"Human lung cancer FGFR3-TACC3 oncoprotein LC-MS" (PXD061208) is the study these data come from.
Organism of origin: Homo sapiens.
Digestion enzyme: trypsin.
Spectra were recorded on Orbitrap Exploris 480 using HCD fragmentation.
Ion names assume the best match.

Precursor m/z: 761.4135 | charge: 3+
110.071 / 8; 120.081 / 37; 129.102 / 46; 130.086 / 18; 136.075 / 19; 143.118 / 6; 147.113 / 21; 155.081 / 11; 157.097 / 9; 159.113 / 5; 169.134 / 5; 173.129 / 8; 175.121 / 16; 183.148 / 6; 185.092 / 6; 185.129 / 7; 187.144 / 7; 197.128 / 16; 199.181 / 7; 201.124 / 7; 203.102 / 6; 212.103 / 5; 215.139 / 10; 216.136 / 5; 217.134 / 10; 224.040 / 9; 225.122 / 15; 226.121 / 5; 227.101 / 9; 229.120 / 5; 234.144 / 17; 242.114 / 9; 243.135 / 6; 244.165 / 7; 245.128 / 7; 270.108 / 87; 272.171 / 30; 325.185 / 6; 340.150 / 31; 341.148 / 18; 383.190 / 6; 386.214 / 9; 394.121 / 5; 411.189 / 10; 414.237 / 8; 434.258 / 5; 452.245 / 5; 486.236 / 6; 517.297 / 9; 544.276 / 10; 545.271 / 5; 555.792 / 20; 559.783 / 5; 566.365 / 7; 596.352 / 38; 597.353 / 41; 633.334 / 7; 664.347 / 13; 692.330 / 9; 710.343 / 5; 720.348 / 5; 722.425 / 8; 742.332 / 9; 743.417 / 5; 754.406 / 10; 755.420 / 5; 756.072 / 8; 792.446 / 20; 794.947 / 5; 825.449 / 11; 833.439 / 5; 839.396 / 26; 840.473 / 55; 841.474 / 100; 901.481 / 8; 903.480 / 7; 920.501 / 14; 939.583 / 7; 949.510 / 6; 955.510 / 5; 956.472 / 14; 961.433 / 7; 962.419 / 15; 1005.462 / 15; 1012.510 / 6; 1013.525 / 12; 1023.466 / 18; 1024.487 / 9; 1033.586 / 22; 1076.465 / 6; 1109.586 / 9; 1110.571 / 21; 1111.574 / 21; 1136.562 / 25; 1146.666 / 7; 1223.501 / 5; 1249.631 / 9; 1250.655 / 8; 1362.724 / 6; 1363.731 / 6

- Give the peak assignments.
  147.11: y(1) | 234.14: y(2) | 434.26: y(4) | 664.35: y(6) | 792.45: y(7) | 920.50: y(8) | 1033.59: y(9) | 517.30: y(9)(2+) | 1146.67: y(10) | 722.43: y(13)(2+) | 414.24: b(4) | 692.33: b(6) | 839.40: b(7) | 1023.47: b(9) | 1136.56: b(10) | 1249.63: b(11) | 1362.72: b(12) | 129.10: y(1)-H2O | 130.09: y(1)-NH3 | 216.14: y(2)-H2O | 903.48: y(8)-NH3 | 452.25: y(8)-NH3(2+) | 411.19: b(7)-H2O(2+) | 1005.46: b(9)-H2O | 559.78: b(10)-H2O(2+) | 755.42: precursor-H2O(3+) | 394.12: int DYD | 120.08: immonium F | 136.08: immonium Y | 1363.73: b(12) M+1

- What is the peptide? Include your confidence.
  KGIDYDFPSLILQKTESISK (99%)

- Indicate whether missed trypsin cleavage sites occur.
  Cleavage did not occur after K1 and K14; the total is 2.